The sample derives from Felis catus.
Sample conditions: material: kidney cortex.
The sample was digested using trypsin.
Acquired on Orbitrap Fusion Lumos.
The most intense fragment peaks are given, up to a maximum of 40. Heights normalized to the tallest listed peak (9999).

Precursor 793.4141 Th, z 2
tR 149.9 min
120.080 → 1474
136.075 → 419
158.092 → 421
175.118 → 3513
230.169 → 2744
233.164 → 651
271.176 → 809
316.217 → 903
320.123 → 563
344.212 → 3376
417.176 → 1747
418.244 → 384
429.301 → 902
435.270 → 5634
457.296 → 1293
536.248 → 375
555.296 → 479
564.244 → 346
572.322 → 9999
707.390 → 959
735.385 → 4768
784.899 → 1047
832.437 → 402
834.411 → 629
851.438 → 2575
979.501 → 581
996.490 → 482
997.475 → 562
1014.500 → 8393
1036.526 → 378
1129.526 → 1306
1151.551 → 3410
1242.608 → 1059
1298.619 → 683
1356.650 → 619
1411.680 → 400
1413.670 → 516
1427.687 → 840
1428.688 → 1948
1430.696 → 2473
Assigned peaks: 175.118 [y1 +R], 435.270 [y3 +FL], 851.438 [y7], 1014.500 [y8 +Y], 1129.526 [y9 +D], 1242.608 [y10 +L], 344.212 [b1 +(+229.16)-N], 457.296 [b2 +L], 572.322 [b3 +D], 735.385 [b4 +Y], 832.437 [b5 +P], 979.501 [b6 +F], 1036.526 [b7 +G], 1151.551 [b8 +D], 1298.619 [b9 +F], 158.092 [y1-NH3], 271.176 [y2-NH3], 418.244 [y3-NH3], 834.411 [y7-NH3], 996.490 [y8-H2O], 997.475 [y8-NH3], 555.296 [b3-NH3], 316.217 [a1], 429.301 [a2], 707.390 [a4], 784.899 [precursor-NH3++], 320.123 [internal FGD], 417.176 [internal PFGD], 564.244 [internal PFGDF], 120.080 [F immonium], 136.075 [Y immonium], 230.169 [tag ion]
Hits:
#1 (+229.16)-NLDYPFGDFLR	99%
Mods: a TMT 6/10/11-plex tag on the N-terminus | Elemental formula: C72[13C]4H109N16[15N]O20 | Calculated monoisotopic mass: 1584.8139 Da | Share of listed intensity explained: 89% | Cleavages seen: 10 of 10 | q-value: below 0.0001 | Species: Felis catus | Order taken from the database: none